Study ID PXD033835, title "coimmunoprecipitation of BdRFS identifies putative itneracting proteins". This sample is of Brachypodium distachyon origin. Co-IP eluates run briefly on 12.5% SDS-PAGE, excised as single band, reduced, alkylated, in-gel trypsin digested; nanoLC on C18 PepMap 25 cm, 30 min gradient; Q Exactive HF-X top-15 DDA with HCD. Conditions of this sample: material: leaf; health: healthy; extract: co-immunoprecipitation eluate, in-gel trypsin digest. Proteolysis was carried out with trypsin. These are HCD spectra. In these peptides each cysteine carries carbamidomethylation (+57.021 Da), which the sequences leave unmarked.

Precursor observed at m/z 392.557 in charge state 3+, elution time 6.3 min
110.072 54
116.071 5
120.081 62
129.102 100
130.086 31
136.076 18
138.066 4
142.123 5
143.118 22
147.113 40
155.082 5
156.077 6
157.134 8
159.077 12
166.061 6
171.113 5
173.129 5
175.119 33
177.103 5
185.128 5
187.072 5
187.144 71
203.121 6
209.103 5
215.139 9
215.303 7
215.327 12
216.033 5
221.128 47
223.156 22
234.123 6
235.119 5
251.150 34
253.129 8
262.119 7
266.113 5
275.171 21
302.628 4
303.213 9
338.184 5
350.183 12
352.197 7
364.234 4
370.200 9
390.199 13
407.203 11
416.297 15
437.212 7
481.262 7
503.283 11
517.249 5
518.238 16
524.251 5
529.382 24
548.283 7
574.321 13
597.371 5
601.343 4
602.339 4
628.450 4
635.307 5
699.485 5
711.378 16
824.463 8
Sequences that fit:
- TLHLHALDGAK [99%]
Modifications: none
Chemical formula: C52H86N16O15
Theoretical neutral mass: 1174.6459 Da
Explained intensity: 44%
Backbone bonds with an ion: 8 of 10
Protein: NAD-dependent epimerase/dehydratase domain-containing protein (LOC100822430, I1HFI1)
Location: 50-60
Neutral mass: 1174.649 Da
Residues whose order the peaks leave open: T1-L2, G9-A10
Annotated peaks:
ion	m/z
imm. H	110.07
y1-H2O+	129.10
y1-NH3+	130.09
y1+	147.11
a2+	187.14
b2+	215.14
y3+	275.17
b3+	352.20
int. LHL	364.23
y4+	390.20
int. HALD	437.21
y9++	481.26
y5+	503.28
y6+	574.32
b5+	602.34
y7+	711.38
y8+	824.46